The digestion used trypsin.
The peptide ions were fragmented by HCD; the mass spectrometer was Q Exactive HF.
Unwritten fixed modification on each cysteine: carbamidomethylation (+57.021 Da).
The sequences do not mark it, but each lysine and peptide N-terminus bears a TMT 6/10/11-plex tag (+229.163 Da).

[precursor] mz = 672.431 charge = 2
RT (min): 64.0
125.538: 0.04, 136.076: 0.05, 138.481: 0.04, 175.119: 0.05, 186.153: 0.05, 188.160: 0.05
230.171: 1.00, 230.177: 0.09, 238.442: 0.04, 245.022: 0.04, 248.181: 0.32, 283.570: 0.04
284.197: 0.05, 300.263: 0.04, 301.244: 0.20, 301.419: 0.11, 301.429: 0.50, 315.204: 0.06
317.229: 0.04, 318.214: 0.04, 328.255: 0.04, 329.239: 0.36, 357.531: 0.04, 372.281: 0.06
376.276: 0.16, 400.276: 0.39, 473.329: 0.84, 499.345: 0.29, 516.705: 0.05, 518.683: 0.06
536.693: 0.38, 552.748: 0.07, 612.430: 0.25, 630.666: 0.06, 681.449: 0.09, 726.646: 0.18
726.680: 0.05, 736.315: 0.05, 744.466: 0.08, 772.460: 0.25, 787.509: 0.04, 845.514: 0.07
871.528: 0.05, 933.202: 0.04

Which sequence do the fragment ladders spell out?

Precursor record: m/z 672.431 | charge 2+ | neutral mass 1342.847 Da.

y series (read from the C-terminus; start 19.018, water plus a proton):
y1 376.276: +357.258 = K(+229.16)
y2 473.329: +97.053 = P
y ion 845.514: +372.185 = a stretch that the mass alone does not identify
Spacing between the final y ion and MH+: 498.34 = a mass that would fit L/I + R, after taking off the terminal +229.16

We read the b series from the N-terminus, starting from a proton (1.007):
b1 329.239: +328.232 = V with the terminal +229.16
b2 400.276: +71.037 = A
b3 499.345: +99.069 = V
b4 612.430: +113.085 = L/I
b5 772.460: +160.030 = C(+57.02)
b6 871.528: +99.068 = V
Beyond the last b ion, up to the whole peptide (MH+, less water): 454.32 = a mass that would fit K(+229.16) + P

Record: peptide VAVLCVPK, matched; mass 1342.841 Da, calculated. Telling L from I takes more than these masses.

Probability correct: 0.99
Matched peaks: 376.276 [y1], 473.329 [y2], 845.514 [y5], 329.239 [b1], 400.276 [b2], 499.345 [b3], 612.430 [b4], 772.460 [b5], 871.528 [b6], 301.244 [a1], 372.281 [a2], 744.466 [a5], 284.197 [int. AVL], 230.171 [tag ion]